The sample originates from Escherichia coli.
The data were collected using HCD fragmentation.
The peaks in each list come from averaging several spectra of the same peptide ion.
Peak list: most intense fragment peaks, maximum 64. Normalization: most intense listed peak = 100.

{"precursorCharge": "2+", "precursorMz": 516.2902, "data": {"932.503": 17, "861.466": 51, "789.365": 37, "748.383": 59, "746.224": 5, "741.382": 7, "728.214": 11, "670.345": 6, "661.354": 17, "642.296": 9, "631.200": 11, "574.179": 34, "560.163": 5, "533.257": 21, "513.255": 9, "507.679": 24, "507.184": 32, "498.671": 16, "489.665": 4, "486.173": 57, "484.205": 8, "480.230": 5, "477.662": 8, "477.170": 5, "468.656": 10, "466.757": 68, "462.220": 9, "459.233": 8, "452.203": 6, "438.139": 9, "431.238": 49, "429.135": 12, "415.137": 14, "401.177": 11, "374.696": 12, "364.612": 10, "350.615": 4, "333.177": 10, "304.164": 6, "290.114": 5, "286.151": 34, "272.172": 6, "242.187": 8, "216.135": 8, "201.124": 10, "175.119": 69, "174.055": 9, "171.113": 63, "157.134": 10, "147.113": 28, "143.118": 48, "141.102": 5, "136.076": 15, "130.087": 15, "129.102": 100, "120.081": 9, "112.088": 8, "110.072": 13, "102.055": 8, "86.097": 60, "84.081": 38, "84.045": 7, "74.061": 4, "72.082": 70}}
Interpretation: VALSKAEGEK (very high, 99%)
Modifications: none; Theoretical neutral mass: 1030.5659 Da; Cleavages seen: 8 of 9; Protein: Isoleucine--tRNA ligase (ileS, P00956); Order taken from the database: G8-E9
Annotation: 129.102 y1-H2O, 72.082 imm V, 466.757 y9 2+, 171.113 b2, 86.097 imm L/I, 748.383 y7, 861.466 y8, 431.238 y8 2+, 143.118 a2, 84.081 imm K-NH3, 147.113 y1, 533.257 y5, 932.503 y9, 661.354 y6, 130.087 y1-NH3, 374.696 y7 2+, 333.177 y3, 201.124 int LS, 462.220 y4, 102.055 imm E, 216.135 int SK, 84.045 imm E-H2O